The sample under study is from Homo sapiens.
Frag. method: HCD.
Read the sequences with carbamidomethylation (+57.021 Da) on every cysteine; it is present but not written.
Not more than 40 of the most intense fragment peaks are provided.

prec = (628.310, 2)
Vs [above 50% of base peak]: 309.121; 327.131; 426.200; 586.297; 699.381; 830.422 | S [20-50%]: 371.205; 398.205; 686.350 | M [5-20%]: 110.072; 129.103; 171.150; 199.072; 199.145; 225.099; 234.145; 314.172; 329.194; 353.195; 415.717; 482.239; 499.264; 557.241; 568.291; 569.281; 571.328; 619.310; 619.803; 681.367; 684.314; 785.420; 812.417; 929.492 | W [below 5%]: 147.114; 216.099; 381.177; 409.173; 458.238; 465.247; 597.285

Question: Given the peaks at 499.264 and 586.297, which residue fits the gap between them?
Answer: The residue mass of serine (S) is 87.032, which matches the gap of 87.033.

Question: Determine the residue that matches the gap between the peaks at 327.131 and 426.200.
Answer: Measured gap 99.069 versus residue mass 99.068: a match to valine (V).

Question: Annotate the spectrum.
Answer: y1 (147.114), y2 (234.145), y3 (371.205), y4 (499.264), y5 (586.297), y6 (699.381), y7 (830.422), y7²⁺ (415.717), y8 (929.492), y8²⁺ (465.247), b2 (199.072), b3 (327.131), b4 (426.200), b5 (557.241), y1-H2O (129.103), y3-H2O (353.195), y4-NH3 (482.239), y5-H2O (568.291), y6-H2O (681.367), y7-H2O (812.417), b3-H2O (309.121), b4-NH3 (409.173), a4 (398.205), parent-H2O²⁺ (619.310), parent-NH3²⁺ (619.803), SQ internal (216.099), HS internal (225.099), immonium H (110.072)

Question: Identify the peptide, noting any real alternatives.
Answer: (-17.03)-QSQVMLSQHSK
Confidence: 0.99

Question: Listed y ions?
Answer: y1, y2, y3, y4, y5, y6, y7 and y8.

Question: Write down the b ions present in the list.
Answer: b2, b3, b4 and b5.

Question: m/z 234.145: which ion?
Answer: The signal at m/z 234.145 corresponds to y2, namely the last 2 residues (SK), charge 1+.

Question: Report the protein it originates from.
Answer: Photoreceptor-specific nuclear receptor (NR2E3, Q9Y5X4), residues 348 to 358.